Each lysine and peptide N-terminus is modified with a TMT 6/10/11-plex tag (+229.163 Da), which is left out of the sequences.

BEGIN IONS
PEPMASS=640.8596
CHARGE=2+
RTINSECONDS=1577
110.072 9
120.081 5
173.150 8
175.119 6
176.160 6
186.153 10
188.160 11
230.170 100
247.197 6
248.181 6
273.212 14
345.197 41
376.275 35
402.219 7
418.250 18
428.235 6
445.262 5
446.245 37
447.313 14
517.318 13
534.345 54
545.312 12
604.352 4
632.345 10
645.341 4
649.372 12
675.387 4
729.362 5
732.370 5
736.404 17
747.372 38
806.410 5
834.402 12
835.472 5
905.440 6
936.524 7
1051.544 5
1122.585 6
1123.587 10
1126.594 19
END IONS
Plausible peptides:
* DTVSN[Deamidated]SAK - almost certain
Theoretical neutral mass: 1279.7025 Da
Mass error: +1.6 ppm
Cleavages seen: 7 of 7
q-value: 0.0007
Protein match: Seed biotin-containing protein SBP65 (KIW84_057599, A0A9D4X1H4)
Neutral mass: 1279.705 Da
Order not shown by the fragments: none
Ions assigned: y1 at 376.275; y2 at 447.313; y3 at 534.345; y4 at 649.372; y5 at 736.404; y6 at 835.472; y7 at 936.524; b1 at 345.197; b2 at 446.245; b3 at 545.312; b4 at 632.345; b5 at 747.372; b6 at 834.402; b7 at 905.440; b2-H2O at 428.235; b5-H2O at 729.362; a2 at 418.250; a3 at 517.318; a4 at 604.352; a6 at 806.410; intact tag at 230.170

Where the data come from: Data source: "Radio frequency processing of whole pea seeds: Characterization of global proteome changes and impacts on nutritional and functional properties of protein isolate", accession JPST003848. Derived from Lathyrus oleraceus subsp. oleraceus. Protease used: trypsin. MS/MS on Q Exactive, fragmentation by HCD.